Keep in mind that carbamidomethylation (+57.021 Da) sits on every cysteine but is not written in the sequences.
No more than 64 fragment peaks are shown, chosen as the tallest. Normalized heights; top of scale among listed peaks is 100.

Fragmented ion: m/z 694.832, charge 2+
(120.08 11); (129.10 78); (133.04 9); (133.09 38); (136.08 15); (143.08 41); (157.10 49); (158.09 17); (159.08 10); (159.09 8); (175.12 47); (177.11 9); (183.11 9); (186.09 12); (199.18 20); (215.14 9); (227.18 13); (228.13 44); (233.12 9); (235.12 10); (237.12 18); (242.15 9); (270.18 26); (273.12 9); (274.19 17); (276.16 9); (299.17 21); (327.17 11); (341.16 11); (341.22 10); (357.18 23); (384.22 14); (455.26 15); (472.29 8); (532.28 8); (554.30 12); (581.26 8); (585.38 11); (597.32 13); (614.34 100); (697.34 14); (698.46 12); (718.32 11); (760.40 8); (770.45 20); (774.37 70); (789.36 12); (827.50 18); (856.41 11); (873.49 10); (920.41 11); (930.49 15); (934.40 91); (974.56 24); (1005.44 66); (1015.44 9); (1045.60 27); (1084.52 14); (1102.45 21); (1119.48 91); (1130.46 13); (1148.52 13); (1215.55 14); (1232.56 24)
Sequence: [+43.0058]-LLNACCPGWVR
Chance of being right: 99%
Other possibilities: n/a
Modified residues: carbamylation on the N-terminus
Chemical formula: C59H93N19O16S2
Share of listed intensity explained: 59%
Organism: Homo sapiens
Peak labels: y5 at 614.34, y7 at 934.40, y9 at 1119.48, a1 at 129.10, y6 at 774.37, y8 at 1005.44, b1 at 157.10, y1 at 175.12, LN internal at 228.13, b2 at 270.18, y10 at 1232.56, LNA internal at 299.17, y9-NH3 at 1102.45, y2 at 274.19, y1-NH3 at 158.09, b4 at 455.26, b3 at 384.22, y5-NH3 at 597.32, NA internal at 186.09, PGW internal at 341.16, imm. C(cam) at 133.04, imm. W at 159.09

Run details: Sample source (organism): Homo sapiens. Sample details: clinical group: histologically normal; time: adult; material: monocytes; extract: basic reversed-phase peptide fractionation; method: basic reversed-phase fractionation, LTQ Orbitrap Elite; fraction: 17. The method of fragmentation was HCD.